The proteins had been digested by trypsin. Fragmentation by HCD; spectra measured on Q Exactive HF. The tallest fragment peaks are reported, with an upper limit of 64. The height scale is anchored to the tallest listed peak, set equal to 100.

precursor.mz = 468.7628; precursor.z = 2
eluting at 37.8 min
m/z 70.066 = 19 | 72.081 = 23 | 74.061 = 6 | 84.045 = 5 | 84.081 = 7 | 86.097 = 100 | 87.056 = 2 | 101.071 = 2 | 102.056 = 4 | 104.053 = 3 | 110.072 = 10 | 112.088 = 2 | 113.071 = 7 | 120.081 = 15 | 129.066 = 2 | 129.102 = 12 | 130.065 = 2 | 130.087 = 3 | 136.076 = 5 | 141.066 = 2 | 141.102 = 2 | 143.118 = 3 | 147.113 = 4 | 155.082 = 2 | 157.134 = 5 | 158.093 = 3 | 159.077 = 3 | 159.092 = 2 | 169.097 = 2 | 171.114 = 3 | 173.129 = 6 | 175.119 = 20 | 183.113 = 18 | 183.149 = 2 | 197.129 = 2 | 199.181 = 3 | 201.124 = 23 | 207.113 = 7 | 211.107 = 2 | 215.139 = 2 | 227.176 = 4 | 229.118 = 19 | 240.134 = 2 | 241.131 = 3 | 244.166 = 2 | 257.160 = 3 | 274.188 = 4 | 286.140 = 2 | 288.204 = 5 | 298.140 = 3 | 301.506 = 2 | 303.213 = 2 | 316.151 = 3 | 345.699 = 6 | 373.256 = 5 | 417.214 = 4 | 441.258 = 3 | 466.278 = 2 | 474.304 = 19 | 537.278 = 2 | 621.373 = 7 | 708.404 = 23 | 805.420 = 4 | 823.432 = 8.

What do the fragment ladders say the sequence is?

Since the precursor at m/z 468.7628 has charge 2+, its neutral mass is 935.511 Da.

y ions read from the C-terminal end; the starting point is water plus a proton (19.018):
y1 175.119: +156.101 = R
y2 274.188: +99.069 = V
y3 373.256: +99.068 = V
y4 474.304: +101.048 = T
y5 621.373: +147.069 = F
y6 708.404: +87.031 = S
y7 823.432: +115.028 = D
Mass difference, last y ion to MH+: 113.09 = L/I

b ions in order from the N-terminus, measured from a proton (1.007):
b2 229.118: +228.111 = tentatively D + L/I, or E + V, or M + P, order unknown
b3 316.151: +87.033 = S

We match the spectrum to LDSFTVVR, calculated mass 935.508 Da. The steps do not tell L from I, so the letters chosen there are not shown by the ladders.

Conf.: very strong, 99%
Annotated peaks: 86.097: L/I immonium; 72.081: V immonium; 708.404: y6; 201.124: a2; 175.119: y1; 474.304: y4; 229.118: b2; 120.081: F immonium; 823.432: y7; 621.373: y5; 345.699: y6-H2O++; 74.061: T immonium; 373.256: y3; 274.188: y2; 805.420: y7-H2O; 158.093: y1-NH3; 257.160: y2-NH3; 298.140: b3-H2O; 316.151: b3; 112.088: R-NH3 immonium; 211.107: b2-H2O